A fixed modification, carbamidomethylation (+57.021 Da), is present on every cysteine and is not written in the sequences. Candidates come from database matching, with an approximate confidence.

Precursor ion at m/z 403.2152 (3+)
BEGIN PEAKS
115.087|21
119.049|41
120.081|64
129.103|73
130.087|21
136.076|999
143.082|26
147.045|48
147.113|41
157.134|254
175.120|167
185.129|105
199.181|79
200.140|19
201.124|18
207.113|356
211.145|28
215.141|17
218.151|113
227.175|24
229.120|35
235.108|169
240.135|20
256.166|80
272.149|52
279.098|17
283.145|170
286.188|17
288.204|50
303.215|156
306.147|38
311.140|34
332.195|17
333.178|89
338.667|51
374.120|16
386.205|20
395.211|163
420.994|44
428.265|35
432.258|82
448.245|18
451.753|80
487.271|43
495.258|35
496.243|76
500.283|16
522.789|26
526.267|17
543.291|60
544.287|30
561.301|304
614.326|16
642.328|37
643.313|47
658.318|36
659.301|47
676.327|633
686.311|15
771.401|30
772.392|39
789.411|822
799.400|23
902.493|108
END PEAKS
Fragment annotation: y1 = 175.120, y2 = 303.215, y3 = 432.258, y4 = 561.301, y5 = 676.327, y5(2+) = 338.667, y6 = 789.411, y6(2+) = 395.211, y7 = 902.493, y7(2+) = 451.753, y8(2+) = 487.271, y9(2+) = 522.789, b2 = 235.108, b3 = 306.147, y2-17 = 286.188, y4-18 = 543.291, y4-18(2+) = 272.149, y5-18 = 658.318, y5-17 = 659.301, y6-18 = 771.401, y6-17 = 772.392, y6-18(2+) = 386.205, a2 = 207.113, int AA-28 = 115.087, int AA = 143.082, int AI-28 = 157.134, int AI = 185.129, int IL-28 = 199.181, int LD-28 = 201.124, int IL = 227.175, int LD = 229.120, int AAI = 256.166, int DEE = 374.120, immonium Y = 136.076
Possible identities:
1. YAAILDEEKR (0.99)
Mass error: -0.6 ppm | Intensity explained: 80% | Bonds covered: 9 of 9 | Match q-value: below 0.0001 | Protein: Intermediate filament protein ifb-2 (ifb-2, Q19286) | Position in protein: 160-169 | Organism: Caenorhabditis elegans

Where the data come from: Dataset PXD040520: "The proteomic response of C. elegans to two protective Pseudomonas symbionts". The biological material was derived from Caenorhabditis elegans. Sample conditions: material: whole body; genotype: wild type; treatment: Escherichia coli OP50 (control); time: 12 h post L4 (young adult); medium: peptone-free medium plates. The enzyme used for digestion was trypsin. The instrument in this experiment was Orbitrap Fusion Lumos; ions were fragmented by HCD.